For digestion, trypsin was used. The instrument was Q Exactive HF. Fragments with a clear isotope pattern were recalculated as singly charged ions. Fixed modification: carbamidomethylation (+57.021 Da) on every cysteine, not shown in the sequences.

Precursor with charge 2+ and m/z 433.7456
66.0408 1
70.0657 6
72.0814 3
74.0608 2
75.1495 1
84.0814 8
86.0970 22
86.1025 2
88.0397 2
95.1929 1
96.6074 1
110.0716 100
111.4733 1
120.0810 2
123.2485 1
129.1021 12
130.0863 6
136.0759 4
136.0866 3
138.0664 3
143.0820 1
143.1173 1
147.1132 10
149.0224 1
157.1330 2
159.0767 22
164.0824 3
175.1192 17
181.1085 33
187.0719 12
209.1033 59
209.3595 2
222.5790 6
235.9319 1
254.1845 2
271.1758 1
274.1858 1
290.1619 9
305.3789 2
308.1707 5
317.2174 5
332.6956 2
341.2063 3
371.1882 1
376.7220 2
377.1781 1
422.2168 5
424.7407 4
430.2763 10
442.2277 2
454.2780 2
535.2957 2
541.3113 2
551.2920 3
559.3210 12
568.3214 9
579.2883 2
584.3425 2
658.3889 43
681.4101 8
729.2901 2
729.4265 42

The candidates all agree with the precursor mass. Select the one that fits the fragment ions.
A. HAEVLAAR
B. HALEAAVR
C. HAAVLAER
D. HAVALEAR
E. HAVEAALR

E.

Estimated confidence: 0.99
Annotated peaks: 72.0814 [imm(V)], 86.0970 [imm(L/I)], 110.0716 [imm(H)], 143.0820 [internal AA], 175.1192 [y1], 181.1085 [a2], 209.1033 [b2], 271.1758 [y2-NH3], 290.1619 [b3-H2O], 308.1707 [b3], 424.7407 [parent-H2O^2], 430.2763 [y4], 541.3113 [y5-H2O], 551.2920 [a6], 559.3210 [y5], 579.2883 [b6], 658.3889 [y6], 729.4265 [y7]